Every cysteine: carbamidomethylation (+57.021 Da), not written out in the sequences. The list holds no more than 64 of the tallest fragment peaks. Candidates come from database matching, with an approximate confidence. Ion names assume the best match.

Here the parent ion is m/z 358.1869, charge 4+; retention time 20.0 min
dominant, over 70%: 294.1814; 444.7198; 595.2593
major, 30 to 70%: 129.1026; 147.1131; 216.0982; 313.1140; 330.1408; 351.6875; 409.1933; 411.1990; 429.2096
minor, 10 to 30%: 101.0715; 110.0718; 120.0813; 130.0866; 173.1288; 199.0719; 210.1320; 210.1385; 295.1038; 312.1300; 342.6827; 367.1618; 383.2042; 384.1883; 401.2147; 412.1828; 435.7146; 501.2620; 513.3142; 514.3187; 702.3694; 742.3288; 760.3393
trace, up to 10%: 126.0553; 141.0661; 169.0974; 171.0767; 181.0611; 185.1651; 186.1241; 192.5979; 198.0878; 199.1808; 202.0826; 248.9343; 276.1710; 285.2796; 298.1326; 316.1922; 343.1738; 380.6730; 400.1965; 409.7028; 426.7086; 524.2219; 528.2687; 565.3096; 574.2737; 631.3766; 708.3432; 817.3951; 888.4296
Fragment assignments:
444.7198  y7 2+
294.1814  y2
351.6875  y5 2+
129.1026  y1-H2O
429.2096  b4
411.1990  b4-H2O
409.1933  internal-DHR
330.1408  b3
313.1140  b3-NH3
216.0982  b2
147.1131  y1
435.7146  y7-H2O 2+
501.2620  y8 2+
312.1300  b3-H2O
412.1828  b4-NH3
130.0866  y1-NH3
199.0719  b2-NH3
342.6827  y5-H2O 2+
401.2147  a4
702.3694  y5
110.0718  Imm-H
120.0813  Imm-F
101.0715  a1
565.3096  y4
276.1710  y2-H2O
198.0878  b2-H2O
888.4296  y7
343.1738  y5-NH3 2+
817.3951  y6
202.0826  internal-SN
400.1965  y6-H2O 2+
524.2219  internal-DHRD
ID: QSNVIADHRDFK
Conf.: almost certain
PTMs: none
Error: +5.2 ppm
Bond coverage: 9 of 11
Protein match: YLP motif-containing protein 1 (YLPM1, P49750)
Residues: 1699-1710

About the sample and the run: The sample was obtained from Homo sapiens. The sample: strain: U2OS; material: cells; method: Q Exactive HF; fraction: F3. For digestion, trypsin was used. The data were collected using HCD fragmentation.